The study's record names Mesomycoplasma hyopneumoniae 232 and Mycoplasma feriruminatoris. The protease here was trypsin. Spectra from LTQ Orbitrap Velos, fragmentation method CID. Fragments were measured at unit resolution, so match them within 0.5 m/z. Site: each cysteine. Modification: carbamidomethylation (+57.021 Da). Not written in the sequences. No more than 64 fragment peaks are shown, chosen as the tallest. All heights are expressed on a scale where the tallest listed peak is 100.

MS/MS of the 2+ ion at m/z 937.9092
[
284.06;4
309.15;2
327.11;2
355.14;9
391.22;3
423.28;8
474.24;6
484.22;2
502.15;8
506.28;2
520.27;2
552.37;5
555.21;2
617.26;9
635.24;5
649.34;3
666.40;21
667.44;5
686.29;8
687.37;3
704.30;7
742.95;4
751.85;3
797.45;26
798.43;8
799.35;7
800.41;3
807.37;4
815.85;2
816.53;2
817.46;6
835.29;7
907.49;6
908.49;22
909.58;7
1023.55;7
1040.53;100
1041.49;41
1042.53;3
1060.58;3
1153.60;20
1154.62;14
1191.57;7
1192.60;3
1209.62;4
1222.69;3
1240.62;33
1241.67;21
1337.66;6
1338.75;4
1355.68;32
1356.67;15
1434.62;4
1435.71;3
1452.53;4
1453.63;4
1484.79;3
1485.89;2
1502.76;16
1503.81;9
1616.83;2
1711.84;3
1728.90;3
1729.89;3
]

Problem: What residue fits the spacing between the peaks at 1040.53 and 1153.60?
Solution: Observed difference: 113.07. Matching residue: leucine or isoleucine (L/I). Residue mass: 113.08.

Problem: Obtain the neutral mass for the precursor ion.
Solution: Evaluating 2 × (m/z − 1.00728) gives 1873.804 Da.

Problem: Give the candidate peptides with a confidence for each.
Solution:
#1 EDGAFDSIDQMNEYLK | high

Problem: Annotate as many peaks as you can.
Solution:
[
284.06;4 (b3-H2O)
309.15;2 (none)
327.11;2 (none)
355.14;9 (b4-H2O)
391.22;3 (none)
423.28;8 (y3)
474.24;6 (none)
484.22;2 (none)
502.15;8 (b5-H2O)
506.28;2 (none)
520.27;2 (b5)
552.37;5 (y4)
555.21;2 (none)
617.26;9 (b6-H2O)
635.24;5 (b6)
649.34;3 (y5-NH3)
666.40;21 (y5)
667.44;5 (y5+i)
686.29;8 (none)
687.37;3 (none)
704.30;7 (b7-H2O)
742.95;4 (none)
751.85;3 (y12^2)
797.45;26 (y6)
798.43;8 (y6+i)
799.35;7 (none)
800.41;3 (none)
807.37;4 (none)
815.85;2 (y14^2)
816.53;2 (none)
817.46;6 (b8-H2O)
835.29;7 (b8)
907.49;6 (y7-H2O)
908.49;22 (y7-NH3)
909.58;7 (y7-NH3+i)
1023.55;7 (y8-NH3)
1040.53;100 (y8)
1041.49;41 (y8+i)
1042.53;3 (none)
1060.58;3 (b10-H2O)
1153.60;20 (y9)
1154.62;14 (y9+i)
1191.57;7 (b11-H2O)
1192.60;3 (none)
1209.62;4 (b11)
1222.69;3 (y10-H2O)
1240.62;33 (y10)
1241.67;21 (y10+i)
1337.66;6 (y11-H2O)
1338.75;4 (y11-H2O+i)
1355.68;32 (y11)
1356.67;15 (y11+i)
1434.62;4 (b13-H2O)
1435.71;3 (none)
1452.53;4 (b13)
1453.63;4 (b13+i)
1484.79;3 (y12-H2O)
1485.89;2 (y12-H2O+i)
1502.76;16 (y12)
1503.81;9 (y12+i)
1616.83;2 (none)
1711.84;3 (b15-NH3)
1728.90;3 (none)
1729.89;3 (none)
]

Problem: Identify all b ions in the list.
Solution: b5, b6, b8, b11 and b13.

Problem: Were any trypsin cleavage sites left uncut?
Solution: It has none.